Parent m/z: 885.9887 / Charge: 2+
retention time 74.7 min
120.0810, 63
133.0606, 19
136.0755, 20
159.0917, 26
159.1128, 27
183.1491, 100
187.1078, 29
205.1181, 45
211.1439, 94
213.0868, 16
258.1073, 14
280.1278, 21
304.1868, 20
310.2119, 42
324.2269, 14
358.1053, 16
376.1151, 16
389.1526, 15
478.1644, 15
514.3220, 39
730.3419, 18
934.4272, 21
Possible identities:
1. VMQEEIFGPILPIVSV (0.90)
Mass error: -0.5 ppm; Residues whose order the peaks leave open: V1-I6, F7-G8, P9-L11, P12-I13, S15-V16
Peak identities: 120.08: imm F, 187.11: y2-H2O, 205.12: y2, 304.19: y3, 310.21: internal-PIV, 324.23: internal-PIL, 514.32: y5, 730.34: b6, 934.43: b8

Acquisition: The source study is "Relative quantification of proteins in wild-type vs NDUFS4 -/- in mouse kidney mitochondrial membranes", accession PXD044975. Sampled organism(s): Mus musculus. The sample: material: kidney mitochondrial membranes; genotype: wild type; health: healthy; time: age 4-5 weeks. Protein cleavage by trypsin. The fragmentation method was HCD, and the measurements were made on Q Exactive HF.